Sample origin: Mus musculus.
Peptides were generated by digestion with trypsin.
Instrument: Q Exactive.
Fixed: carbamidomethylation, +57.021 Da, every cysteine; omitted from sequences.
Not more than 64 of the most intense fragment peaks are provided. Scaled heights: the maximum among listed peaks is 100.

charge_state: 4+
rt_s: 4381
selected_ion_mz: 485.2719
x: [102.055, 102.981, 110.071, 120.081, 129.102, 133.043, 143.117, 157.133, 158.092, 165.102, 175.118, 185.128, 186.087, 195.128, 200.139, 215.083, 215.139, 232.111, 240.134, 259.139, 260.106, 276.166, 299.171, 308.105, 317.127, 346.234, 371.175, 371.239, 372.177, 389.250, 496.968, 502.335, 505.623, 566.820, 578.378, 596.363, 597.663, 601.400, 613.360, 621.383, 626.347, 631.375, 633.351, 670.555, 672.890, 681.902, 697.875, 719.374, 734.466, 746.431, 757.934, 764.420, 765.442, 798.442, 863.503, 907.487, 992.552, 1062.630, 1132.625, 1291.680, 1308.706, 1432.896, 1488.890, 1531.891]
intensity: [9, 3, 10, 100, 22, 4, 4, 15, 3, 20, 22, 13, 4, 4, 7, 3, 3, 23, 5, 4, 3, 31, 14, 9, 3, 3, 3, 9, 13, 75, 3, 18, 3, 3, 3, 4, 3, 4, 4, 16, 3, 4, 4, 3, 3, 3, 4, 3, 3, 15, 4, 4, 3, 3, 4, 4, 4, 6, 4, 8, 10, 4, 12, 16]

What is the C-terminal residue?
Arginine, symbol R.

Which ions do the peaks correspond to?
175.118 -> y1+, 276.166 -> y2+, 389.250 -> y3+, 195.128 -> y3++, 502.335 -> y4+, 631.375 -> y5+, 907.487 -> y7+, 1132.625 -> y9+, 566.820 -> y9++, 185.128 -> b2+, 299.171 -> b3+, 158.092 -> y1-NH3+, 259.139 -> y2-NH3+, 371.239 -> y3-H2O+, 613.360 -> y5-H2O+, 626.347 -> y10-H2O++, 157.133 -> a2+, 186.087 -> int AN, 215.139 -> int LT, 372.177 -> int EEI, 102.055 -> E immonium, 110.071 -> H immonium, 120.081 -> F immonium, 143.117 -> K(ac) immonium

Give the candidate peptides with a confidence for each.
LANLSK[Acetyl]HPKFEEILTR
Estimated confidence: fairly high